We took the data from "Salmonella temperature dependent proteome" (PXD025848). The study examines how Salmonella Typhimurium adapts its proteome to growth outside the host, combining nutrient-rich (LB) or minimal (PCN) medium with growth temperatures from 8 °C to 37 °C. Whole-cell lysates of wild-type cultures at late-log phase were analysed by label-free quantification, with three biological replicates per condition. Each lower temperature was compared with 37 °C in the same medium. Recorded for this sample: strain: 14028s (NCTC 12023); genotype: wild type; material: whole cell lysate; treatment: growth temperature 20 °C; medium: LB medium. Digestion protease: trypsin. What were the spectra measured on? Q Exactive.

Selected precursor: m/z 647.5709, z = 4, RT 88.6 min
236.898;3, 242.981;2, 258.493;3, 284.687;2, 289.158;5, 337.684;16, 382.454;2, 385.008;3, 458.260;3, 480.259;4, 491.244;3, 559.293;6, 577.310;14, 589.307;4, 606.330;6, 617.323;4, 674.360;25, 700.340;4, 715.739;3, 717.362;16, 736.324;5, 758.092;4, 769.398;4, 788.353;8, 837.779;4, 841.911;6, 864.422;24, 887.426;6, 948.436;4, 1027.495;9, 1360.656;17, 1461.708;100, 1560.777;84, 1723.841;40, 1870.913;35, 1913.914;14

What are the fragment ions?
y4 at 480.259, y5 at 577.310, y5^2 at 289.158, y6 at 674.360, y6^2 at 337.684, y10^2 at 559.293, y12 at 1360.656, y13 at 1461.708, y14 at 1560.777, y15 at 1723.841, y16 at 1870.913, b4 at 458.260, b5 at 589.307, b6 at 717.362, b7 at 864.422, b8 at 1027.495, b16 at 1913.914, y8-17 at 887.426, b6-17 at 700.340, b16-18^2 at 948.436

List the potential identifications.
KLSEMQFYVTQDRGTEPPFTGR
Probability: 99%